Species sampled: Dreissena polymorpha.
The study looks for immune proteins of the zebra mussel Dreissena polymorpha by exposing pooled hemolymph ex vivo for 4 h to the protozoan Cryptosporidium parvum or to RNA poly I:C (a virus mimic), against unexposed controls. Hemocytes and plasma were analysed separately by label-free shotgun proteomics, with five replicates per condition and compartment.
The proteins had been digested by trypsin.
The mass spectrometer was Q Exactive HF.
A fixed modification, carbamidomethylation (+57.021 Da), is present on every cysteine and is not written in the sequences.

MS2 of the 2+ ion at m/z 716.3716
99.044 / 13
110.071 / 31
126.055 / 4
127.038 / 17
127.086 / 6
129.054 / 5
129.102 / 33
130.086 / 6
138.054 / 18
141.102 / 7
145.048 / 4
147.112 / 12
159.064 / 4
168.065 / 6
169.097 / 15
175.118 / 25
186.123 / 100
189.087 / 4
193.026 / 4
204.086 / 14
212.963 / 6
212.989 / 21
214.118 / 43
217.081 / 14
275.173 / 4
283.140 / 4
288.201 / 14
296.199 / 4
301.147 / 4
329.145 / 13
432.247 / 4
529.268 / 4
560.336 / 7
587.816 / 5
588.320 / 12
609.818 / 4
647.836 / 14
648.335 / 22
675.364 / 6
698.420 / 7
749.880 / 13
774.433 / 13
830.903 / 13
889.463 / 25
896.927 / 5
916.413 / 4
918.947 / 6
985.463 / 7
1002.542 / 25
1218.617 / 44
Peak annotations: y1+ +K = 147.112; y4+ +EGV = 432.247; y5+ +K = 560.336; y6+ +D = 675.364; y7+ +V = 774.433; y8+ +D = 889.463; y9+ +I = 1002.542; y11+ +SE = 1218.617; y11++ = 609.818; b2+ +NV = 214.118; b3+ +S = 301.147; y1-H2O+ = 129.102; y1-NH3+ = 130.086; b3-H2O+ = 283.140; a2+ = 186.123; int. SE-CO = 189.087; int. SE = 217.081
Candidate sequences:
1) NVSEIDVDKEGVK [99%]
Theoretical neutral mass: 1430.7253 Da | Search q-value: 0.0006 | Source protein: EF-hand domain-containing protein (DPMN_123039, A0A9D4GTP7) | Measured neutral mass: 1430.729 Da | Stretches of unproven order: N1-V2, E10-V12